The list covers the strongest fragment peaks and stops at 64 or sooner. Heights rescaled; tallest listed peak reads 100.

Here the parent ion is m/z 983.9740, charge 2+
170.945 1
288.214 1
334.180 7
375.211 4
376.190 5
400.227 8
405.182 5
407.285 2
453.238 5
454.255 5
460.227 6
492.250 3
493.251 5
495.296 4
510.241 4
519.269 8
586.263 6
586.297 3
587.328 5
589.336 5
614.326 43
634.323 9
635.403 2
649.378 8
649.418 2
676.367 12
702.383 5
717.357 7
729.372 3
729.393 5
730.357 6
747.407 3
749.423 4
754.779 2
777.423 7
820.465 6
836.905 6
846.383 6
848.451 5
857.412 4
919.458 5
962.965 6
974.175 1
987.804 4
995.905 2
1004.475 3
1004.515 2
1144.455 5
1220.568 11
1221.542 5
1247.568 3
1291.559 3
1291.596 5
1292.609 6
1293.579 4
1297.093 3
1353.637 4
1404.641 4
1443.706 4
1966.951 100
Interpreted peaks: prec 1966.951, y6 614.326, b7 676.367, y11 1220.568, b3 334.180, y12 13C 1292.609, y17-H2O(2+) 836.905, a9 820.465, y12 1291.596, b8-H2O 729.393, b9 848.451, y8 857.412, b13 1353.637, b8 747.407, y9 1004.475, b5 492.250
Peptide: LYGSAAIATDFQDPAAAER - 0.90
Modifications: none
Molecular formula: C86H131N23O30
Precursor mass error: -5.0 ppm
Share of listed intensity explained: 53%
Cleavages seen: 8 of 18
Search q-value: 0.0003
Precursor neutral mass: 1965.933 Da

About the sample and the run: Cleaved with trypsin.